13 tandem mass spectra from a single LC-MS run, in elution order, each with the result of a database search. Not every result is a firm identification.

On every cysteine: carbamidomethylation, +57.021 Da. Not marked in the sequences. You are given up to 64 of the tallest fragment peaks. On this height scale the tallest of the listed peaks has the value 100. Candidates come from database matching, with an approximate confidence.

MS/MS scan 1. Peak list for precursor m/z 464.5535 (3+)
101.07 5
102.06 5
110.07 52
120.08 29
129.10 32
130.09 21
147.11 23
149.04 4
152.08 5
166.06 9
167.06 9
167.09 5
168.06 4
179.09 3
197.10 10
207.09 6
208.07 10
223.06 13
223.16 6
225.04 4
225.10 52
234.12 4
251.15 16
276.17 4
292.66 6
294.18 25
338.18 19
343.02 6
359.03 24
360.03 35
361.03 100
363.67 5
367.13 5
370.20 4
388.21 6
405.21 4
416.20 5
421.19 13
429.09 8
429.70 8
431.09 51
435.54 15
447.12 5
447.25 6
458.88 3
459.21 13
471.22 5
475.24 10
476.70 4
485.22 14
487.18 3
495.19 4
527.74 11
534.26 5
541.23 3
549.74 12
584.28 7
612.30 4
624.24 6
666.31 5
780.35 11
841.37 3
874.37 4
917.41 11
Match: KYCM[Oxidation]KQNEFK
Match probability: 40%
Interpreted peaks:
ion	m/z
Imm-Q	101.07
Imm-E	102.06
Imm-F	120.08
y1-H2O	129.10
y1-NH3	130.09
y1	147.11
y2-H2O	276.17
y2	294.18
y6-H2O 2+	388.21
y3-H2O	405.21
prec-NH3 3+	458.88
b7-NH3 2+	476.70
b7 2+	485.22
b8-NH3 2+	541.23
b8 2+	549.74

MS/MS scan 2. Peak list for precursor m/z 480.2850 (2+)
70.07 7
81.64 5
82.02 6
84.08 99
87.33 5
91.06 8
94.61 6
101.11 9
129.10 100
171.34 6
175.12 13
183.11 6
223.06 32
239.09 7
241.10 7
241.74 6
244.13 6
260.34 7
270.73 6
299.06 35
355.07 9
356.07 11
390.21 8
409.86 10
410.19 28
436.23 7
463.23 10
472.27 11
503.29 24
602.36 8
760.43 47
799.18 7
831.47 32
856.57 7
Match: KASAVITNR
Match probability: 99%
Interpreted peaks:
ion	m/z
Imm-K-NH3	84.08
a1	101.11
y1	175.12
b2-NH3	183.11
y3	390.21
y4	503.29
y5	602.36
y7	760.43
y8	831.47

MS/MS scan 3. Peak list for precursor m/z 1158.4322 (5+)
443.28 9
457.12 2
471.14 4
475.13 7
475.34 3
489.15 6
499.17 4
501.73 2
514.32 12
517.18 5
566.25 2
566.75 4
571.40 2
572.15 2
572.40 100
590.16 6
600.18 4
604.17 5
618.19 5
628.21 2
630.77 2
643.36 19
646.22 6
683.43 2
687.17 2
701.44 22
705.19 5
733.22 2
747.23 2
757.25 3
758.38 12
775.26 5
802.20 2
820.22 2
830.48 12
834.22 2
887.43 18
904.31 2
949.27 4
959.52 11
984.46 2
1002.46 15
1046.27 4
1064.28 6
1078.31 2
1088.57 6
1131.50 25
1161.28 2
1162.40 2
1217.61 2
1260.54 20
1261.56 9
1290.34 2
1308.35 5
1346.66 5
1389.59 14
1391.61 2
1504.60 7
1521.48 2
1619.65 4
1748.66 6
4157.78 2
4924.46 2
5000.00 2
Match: none found

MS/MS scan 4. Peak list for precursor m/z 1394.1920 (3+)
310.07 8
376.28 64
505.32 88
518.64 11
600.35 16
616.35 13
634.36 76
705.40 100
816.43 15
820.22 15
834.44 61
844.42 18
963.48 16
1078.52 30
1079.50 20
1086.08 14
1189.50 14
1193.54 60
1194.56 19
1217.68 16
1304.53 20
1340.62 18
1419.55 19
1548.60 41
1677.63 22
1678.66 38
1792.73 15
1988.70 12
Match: not identified

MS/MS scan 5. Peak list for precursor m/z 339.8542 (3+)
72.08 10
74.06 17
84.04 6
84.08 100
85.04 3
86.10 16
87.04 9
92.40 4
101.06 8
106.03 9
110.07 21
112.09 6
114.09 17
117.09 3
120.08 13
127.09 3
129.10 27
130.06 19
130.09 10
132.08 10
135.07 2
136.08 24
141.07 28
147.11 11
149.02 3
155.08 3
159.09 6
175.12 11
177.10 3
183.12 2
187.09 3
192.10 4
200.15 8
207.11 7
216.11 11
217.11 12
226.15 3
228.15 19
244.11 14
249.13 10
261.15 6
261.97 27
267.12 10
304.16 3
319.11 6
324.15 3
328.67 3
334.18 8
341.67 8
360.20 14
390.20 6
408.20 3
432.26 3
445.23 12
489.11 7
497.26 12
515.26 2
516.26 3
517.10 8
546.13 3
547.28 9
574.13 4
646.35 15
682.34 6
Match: KGWVDREK
Match probability: 95%
Interpreted peaks:
ion	m/z
Imm-V	72.08
y1 2+	74.06
Imm-E-H2O	84.04
Imm-K-NH3	84.08
Imm-R-NH3	112.09
y1-H2O	129.10
y1-NH3	130.09
y1	147.11
Imm-W	159.09
prec-NH3 3+	334.18
y6-NH3 2+	408.20
y3	432.26
y7 2+	445.23
y4	547.28
y5	646.35

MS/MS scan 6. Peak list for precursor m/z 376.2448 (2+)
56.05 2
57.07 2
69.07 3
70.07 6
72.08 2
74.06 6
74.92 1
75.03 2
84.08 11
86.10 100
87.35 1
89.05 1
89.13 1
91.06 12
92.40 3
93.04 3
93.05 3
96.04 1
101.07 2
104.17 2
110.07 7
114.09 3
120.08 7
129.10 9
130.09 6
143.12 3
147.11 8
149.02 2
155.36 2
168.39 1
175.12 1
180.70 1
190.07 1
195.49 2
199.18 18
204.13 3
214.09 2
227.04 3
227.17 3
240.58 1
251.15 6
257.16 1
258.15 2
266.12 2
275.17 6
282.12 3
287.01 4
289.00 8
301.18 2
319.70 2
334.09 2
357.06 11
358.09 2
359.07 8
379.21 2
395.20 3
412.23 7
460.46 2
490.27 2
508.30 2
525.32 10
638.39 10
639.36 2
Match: IHILAGK
Match probability: 65%
Interpreted peaks:
ion	m/z
Imm-K-NH3	84.08
Imm-L/I	86.10
Imm-H	110.07
y1-H2O	129.10
y1-NH3	130.09
y1	147.11
int(IL-CO)	199.18
y2	204.13
int(IL)	227.17
b2	251.15
y3-H2O	257.16
y3-NH3	258.15
y3	275.17
y6 2+	319.70

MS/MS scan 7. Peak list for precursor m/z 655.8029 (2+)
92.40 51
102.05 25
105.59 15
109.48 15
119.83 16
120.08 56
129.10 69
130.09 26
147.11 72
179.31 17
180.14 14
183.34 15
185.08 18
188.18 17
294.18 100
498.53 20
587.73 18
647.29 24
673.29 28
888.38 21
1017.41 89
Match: ASERNDTNEFK
Match probability: 90%
Interpreted peaks:
ion	m/z
Imm-E	102.05
Imm-F	120.08
y1-H2O	129.10
y1-NH3	130.09
y1	147.11
y2	294.18
prec-NH3 2+	647.29
b6	673.29
b8	888.38
b9	1017.41

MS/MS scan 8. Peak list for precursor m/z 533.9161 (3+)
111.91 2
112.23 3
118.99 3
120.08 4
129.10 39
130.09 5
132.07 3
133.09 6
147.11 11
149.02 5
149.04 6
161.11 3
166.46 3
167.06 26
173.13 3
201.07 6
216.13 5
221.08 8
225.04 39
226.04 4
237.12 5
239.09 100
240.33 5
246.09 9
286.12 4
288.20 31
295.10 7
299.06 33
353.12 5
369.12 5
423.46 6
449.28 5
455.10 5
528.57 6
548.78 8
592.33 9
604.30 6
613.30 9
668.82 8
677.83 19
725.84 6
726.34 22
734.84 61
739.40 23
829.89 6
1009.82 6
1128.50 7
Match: MNEENDKFETSKK
Match probability: 98%
Interpreted peaks:
ion	m/z
Imm-F	120.08
y1-H2O	129.10
y1-NH3	130.09
y1	147.11
b2	246.09
y9 2+	548.78
y5	592.33
y10-H2O 2+	604.30
y10 2+	613.30
y11-H2O 2+	668.82
y11 2+	677.83
y12-H2O 2+	725.84
y12-NH3 2+	726.34
y12 2+	734.84
y6	739.40

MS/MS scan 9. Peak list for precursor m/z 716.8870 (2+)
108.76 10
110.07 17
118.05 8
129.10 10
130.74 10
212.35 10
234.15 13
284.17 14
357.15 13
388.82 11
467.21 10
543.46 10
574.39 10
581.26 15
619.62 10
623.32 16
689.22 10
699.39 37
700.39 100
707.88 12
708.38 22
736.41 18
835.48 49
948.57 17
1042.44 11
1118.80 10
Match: QNNQIVITTHHK
Match probability: 99%
Interpreted peaks:
ion	m/z
Imm-H	110.07
y1-H2O	129.10
y2	284.17
b3	357.15
b4-H2O	467.21
b5-NH3	581.26
y5	623.32
prec-H2O 2+	707.88
prec-NH3 2+	708.38
y6	736.41
y7	835.48
y8	948.57

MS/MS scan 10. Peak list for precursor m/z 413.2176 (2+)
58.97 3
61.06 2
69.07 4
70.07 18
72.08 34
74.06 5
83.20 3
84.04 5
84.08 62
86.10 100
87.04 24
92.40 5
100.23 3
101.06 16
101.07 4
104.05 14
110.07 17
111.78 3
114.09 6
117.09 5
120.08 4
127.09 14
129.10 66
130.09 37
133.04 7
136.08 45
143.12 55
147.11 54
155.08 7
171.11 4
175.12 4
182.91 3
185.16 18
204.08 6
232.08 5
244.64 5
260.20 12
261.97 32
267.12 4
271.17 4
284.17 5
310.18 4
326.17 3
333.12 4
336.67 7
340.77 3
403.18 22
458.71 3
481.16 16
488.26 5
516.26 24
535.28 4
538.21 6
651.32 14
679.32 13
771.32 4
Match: not identified

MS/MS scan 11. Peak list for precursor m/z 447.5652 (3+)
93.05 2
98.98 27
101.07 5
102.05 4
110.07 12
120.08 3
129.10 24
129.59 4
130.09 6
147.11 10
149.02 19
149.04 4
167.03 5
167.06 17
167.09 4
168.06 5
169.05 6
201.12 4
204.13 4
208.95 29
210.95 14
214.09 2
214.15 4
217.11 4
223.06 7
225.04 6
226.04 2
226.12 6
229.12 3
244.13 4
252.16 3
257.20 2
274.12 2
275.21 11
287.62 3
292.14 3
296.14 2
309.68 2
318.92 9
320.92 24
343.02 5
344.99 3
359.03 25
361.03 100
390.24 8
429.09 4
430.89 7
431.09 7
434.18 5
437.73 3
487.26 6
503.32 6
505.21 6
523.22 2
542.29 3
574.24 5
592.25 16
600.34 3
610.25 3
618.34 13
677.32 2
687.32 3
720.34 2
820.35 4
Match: EQHESLNLDKK
Match probability: 90%
Interpreted peaks:
ion	m/z
Imm-Q	101.07
a1	102.05
Imm-H	110.07
y1-H2O	129.10
y2-NH3 2+	129.59
y1-NH3	130.09
y1	147.11
y4 2+	252.16
y2-H2O	257.20
y2	275.21
y3	390.24
y4	503.32
y9 2+	542.29
y5-NH3	600.34
b7-H2O	820.35

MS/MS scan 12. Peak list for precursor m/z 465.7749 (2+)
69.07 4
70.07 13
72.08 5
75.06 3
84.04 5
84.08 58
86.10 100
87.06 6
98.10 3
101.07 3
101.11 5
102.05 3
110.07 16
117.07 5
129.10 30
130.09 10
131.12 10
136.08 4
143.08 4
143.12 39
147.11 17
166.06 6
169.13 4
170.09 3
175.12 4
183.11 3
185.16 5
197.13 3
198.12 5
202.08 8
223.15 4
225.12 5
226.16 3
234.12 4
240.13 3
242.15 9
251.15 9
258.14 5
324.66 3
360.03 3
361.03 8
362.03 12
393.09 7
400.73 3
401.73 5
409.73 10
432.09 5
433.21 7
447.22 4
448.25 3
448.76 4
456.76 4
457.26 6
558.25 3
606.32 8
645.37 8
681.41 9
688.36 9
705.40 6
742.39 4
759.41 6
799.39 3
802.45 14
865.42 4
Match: KPVGTGPFK
Match probability: 80%
Interpreted peaks:
ion	m/z
Imm-P	70.07
Imm-V	72.08
Imm-K-NH3	84.08
a1	101.11
y1-H2O	129.10
y1-NH3	130.09
y1	147.11
b4-NH3 2+	183.11
b2	226.16
int(VGT-H2O)	240.13
b5 2+	242.15
int(VGT)	258.14
y8 2+	401.73
prec-H2O 2+	456.76
prec-NH3 2+	457.26
y6	606.32
y7-NH3	688.36
y7	705.40
y8	802.45

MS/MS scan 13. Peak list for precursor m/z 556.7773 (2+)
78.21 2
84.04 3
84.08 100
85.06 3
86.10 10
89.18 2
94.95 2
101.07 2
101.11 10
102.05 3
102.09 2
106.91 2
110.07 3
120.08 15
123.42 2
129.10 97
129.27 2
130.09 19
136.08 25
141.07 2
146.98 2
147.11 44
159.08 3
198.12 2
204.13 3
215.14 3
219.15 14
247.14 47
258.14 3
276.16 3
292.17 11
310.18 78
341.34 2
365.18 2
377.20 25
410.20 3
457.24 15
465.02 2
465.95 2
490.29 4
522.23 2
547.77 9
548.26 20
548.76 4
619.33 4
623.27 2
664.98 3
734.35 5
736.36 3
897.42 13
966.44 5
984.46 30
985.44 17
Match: KSYDEITEK
Match probability: 99%
Interpreted peaks:
ion	m/z
Imm-E-H2O	84.04
Imm-K-NH3	84.08
Imm-L/I	86.10
a1	101.11
Imm-E	102.05
y1-H2O	129.10
y1-NH3	130.09
Imm-Y	136.08
y1	147.11
b2-H2O	198.12
y2-H2O	258.14
y2	276.16
y3	377.20
b7-H2O 2+	410.20
y4	490.29
prec-H2O 2+	547.77
prec-NH3 2+	548.26
y5	619.33
b5	623.27
y6	734.35
b6	736.36
y7	897.42
b8	966.44
y8	984.46

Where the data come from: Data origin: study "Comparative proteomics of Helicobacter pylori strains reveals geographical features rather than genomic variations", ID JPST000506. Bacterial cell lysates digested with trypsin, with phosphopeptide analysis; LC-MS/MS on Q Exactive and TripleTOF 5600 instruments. Digestion enzyme: trypsin.